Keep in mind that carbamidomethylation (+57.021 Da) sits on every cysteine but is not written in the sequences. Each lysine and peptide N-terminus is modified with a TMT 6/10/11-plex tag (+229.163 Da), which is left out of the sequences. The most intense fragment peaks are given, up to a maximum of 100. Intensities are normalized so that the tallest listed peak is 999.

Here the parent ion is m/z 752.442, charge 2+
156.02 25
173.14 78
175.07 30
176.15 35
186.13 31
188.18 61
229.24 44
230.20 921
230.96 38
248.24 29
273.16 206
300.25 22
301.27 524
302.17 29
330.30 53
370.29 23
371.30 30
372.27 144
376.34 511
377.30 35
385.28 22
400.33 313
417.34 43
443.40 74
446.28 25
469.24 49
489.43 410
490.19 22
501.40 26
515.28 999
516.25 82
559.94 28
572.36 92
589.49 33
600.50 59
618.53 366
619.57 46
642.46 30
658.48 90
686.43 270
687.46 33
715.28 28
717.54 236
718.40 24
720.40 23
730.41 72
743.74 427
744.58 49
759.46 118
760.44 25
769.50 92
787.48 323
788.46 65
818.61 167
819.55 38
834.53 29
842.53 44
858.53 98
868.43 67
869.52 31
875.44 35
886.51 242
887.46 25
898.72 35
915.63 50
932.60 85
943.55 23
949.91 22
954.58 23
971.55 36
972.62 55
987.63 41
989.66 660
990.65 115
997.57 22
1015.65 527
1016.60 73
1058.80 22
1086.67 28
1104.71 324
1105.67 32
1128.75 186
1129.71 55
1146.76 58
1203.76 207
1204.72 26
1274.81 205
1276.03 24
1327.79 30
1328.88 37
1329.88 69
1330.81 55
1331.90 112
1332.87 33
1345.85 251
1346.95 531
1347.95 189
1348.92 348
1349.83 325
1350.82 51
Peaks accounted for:
376.34,y1 +K
489.43,y2 +L
618.53,y3 +E
717.54,y4 +V
818.61,y5 +T
932.60,y6 +N
989.66,y7 +G
1104.71,y8 +D
1203.76,y9 +V
301.27,b1 +A
400.33,b2 +V
515.28,b3 +D
572.36,b4 +G
686.43,b5 +N
787.48,b6 +T
886.51,b7 +V
1015.65,b8 +E
1128.75,b9 +L
600.50,y3-H2O
915.63,y6-NH3
971.55,y7-H2O
972.62,y7-NH3
1086.67,y8-H2O
769.50,b6-H2O
997.57,b8-H2O
273.16,a1
372.27,a2
658.48,a5
759.46,a6
858.53,a7
987.63,a8
743.74,precursor-H2O++
377.30,y1 13C
516.25,b3 13C
619.57,y3 13C
687.46,b5 13C
718.40,y4 13C
788.46,b6 13C
819.55,y5 13C
887.46,b7 13C
990.65,y7 13C
1016.60,b8 13C
1105.67,y8 13C
1129.71,b9 13C
1204.72,y9 13C
Sequence: AVDGNTVELK
Match confidence: 0.99
Modifications: only the fixed ones
Calculated monoisotopic mass: 1502.8710 Da
Share of listed intensity explained: 65%
Protein's organism: Homo sapiens
Neutral mass: 1502.869 Da
Residues the ladder does not order: none

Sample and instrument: This one is from Homo sapiens. enzyme=trypsin. Instrument and fragmentation method: Orbitrap Fusion, HCD. Fragment tolerance: 0.5 m/z.